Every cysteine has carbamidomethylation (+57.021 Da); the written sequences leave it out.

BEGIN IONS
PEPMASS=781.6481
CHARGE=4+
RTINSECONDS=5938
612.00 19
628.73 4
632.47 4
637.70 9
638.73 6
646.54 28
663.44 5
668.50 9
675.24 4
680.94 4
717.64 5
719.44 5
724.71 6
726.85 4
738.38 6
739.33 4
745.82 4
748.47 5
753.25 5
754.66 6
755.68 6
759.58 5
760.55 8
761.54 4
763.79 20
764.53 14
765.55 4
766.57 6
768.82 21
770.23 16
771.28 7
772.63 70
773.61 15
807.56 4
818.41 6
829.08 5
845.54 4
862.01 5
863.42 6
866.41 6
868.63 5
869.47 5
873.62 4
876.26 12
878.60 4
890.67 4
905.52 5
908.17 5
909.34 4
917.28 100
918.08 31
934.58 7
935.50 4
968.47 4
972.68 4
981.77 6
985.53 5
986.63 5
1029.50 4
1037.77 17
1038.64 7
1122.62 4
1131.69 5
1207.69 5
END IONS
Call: KSQIFSTAADNQPTVTIQVFEGERPMTK, probability 90%
Modified residues: none
Chemical formula: C136H219N37O45S
Calculated monoisotopic mass: 3122.5706 Da
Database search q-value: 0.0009
Residues whose order the peaks leave open: K1-A8, D10-Q12, P13-V15, T16-E21, G22-E23, R24-K28
Annotated peaks: 612.00 -> y16³⁺ | 632.47 -> y5 | 646.54 -> b12²⁺ | 768.82 -> y13²⁺ | 818.41 -> y7 | 863.42 -> b8 | 917.28 -> y16²⁺ | 934.58 -> b9 | 935.50 -> b9+i

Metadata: Sample organism: Magallana gigas. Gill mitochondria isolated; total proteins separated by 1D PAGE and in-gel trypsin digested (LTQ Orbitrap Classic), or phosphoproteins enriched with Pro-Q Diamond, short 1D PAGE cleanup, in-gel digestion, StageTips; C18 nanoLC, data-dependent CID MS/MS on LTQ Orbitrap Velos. Sample details: material: gill mitochondria; extract: phosphoprotein-enriched mitochondrial proteins. The protease used was trypsin. Spectra were acquired by CID fragmentation. Low-resolution MS/MS; allow 0.5 m/z on fragment masses.